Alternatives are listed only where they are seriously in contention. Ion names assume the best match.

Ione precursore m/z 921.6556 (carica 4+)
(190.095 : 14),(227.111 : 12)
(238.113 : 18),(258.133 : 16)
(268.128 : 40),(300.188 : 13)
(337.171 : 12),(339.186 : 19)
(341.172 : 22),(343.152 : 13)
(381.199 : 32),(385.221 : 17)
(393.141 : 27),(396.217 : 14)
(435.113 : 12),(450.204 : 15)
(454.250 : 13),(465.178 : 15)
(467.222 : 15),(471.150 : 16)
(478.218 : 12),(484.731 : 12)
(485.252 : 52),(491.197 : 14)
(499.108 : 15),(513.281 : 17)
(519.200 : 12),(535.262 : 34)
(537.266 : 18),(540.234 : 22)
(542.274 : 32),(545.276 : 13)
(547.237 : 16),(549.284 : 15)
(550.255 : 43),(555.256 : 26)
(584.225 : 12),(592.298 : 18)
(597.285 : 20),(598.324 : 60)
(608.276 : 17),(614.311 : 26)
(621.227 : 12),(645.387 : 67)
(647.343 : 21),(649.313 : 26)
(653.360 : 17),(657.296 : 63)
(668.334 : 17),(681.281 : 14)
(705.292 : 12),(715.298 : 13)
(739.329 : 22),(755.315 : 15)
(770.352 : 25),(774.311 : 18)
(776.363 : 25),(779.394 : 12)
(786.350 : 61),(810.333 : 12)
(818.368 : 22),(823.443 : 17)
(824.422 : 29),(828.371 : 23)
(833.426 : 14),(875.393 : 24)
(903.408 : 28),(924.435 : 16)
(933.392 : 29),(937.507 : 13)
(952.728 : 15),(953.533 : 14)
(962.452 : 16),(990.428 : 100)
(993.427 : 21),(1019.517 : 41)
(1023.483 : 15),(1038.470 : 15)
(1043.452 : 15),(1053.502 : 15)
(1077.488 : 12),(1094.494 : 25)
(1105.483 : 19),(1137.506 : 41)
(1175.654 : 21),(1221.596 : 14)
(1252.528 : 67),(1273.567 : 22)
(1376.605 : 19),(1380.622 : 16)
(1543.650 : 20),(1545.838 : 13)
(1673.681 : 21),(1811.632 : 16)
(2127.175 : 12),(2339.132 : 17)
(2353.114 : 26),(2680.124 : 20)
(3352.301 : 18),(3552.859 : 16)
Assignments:
- 268.128: internal-GPP[Oxidation]
- 393.141: internal-GGYD
- 485.252: y3
- 537.266: internal-P[Oxidation]GPP[Oxidation]GV
- 657.296: y5
- 770.352: b9
- 786.350: y6
- 810.333: b10-NH3
- 924.435: b11
- 933.392: y7
- 990.428: y8
- 1094.494: b13
- 1105.483: y21++
- 1137.506: y9
- 1252.528: y10
- 1380.622: y27++
- 1673.681: y15
Likeliest peptide: GSQGSQGPAGPP[Oxidation]GP[Oxidation]P[Oxidation]GPP[Oxidation]GPP[Oxidation]GVSGGGYDFGFEGDFYR [less likely]; or GSQGSQGPAGPP[Oxidation]GPP[Oxidation]GP[Oxidation]P[Oxidation]GPP[Oxidation]GVSGGGYDFGFEGDFYR [less likely]

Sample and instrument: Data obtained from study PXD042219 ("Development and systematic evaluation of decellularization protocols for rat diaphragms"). The sample was sourced from Rattus norvegicus. Protein cleavage by trypsin. The experiment used impact II as its mass spectrometer.